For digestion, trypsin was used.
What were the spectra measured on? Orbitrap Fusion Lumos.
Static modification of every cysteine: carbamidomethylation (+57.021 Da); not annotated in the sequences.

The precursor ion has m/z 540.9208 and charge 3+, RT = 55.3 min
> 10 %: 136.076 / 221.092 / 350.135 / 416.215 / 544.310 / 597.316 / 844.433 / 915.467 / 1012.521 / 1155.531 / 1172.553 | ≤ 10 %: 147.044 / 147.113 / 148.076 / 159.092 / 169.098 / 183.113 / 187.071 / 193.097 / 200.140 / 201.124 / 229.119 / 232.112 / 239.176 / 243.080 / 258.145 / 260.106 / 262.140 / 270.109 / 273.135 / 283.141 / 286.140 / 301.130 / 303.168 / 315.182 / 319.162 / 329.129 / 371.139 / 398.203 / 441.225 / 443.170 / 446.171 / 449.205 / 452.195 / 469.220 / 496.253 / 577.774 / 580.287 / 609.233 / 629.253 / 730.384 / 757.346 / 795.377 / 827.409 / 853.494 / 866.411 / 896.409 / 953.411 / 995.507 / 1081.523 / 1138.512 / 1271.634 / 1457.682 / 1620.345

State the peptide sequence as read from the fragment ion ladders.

The precursor appears at m/z 540.9208 with charge 3+; its neutral mass is 1619.741 Da.

y ladder, starting at 19.018 for water plus a proton, read from the C-terminus:
y1 147.113: +128.095 = K
y2 262.140: +115.027 = D
y3 319.162: +57.022 = G
y4 416.215: +97.053 = P
y5 544.310: +128.095 = K
y6 730.384: +186.074 = W
y7 844.433: +114.049 = N
y8 915.467: +71.034 = A
y9 1012.521: +97.054 = P
y10 1172.553: +160.032 = C(+57.02)
y11 1271.634: +99.081 = V
y13 1457.682: +186.048 = a gap, perhaps A + D, or E + G
Beyond the last y ion, up to the whole peptide (MH+): 163.07 = Y

Reading the b ions from the N-terminus, with a proton (1.007) as the start:
b2 221.092: +220.085 = a gap, perhaps G + Y
b3 350.135: +129.043 = E
b4 449.205: +99.070 = V
b5 609.233: +160.028 = C(+57.02)

Between the cleavages of b 221.092 and y 1457.682, by the precursor mass: 57.02 = G

So the match is YGEVCPANWKPGDK, and its mass works out to 1619.740 Da.

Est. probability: 99%
Labelled peaks: {"147.113": "y1", "262.140": "y2", "319.162": "y3", "416.215": "y4", "544.310": "y5", "730.384": "y6", "844.433": "y7", "915.467": "y8", "1012.521": "y9", "1172.553": "y10", "1271.634": "y11", "1457.682": "y13", "221.092": "b2", "350.135": "b3", "449.205": "b4", "609.233": "b5", "398.203": "y4-18", "827.409": "y7-17", "1155.531": "y10-17", "577.774": "y10-18(2+)", "193.097": "a2", "169.098": "int PA", "187.071": "int GE", "201.124": "int EV-28", "229.119": "int EV", "232.112": "int VC-28", "260.106": "int VC", "270.109": "int PGD", "273.135": "int NW-28", "283.141": "int PAN", "286.140": "int GEV", "301.130": "int NW", "315.182": "int WK", "329.129": "int CPA", "443.170": "int CPAN", "446.171": "int GEVC", "469.220": "int PANW", "597.316": "int PANWK", "136.076": "immonium Y", "159.092": "immonium W"}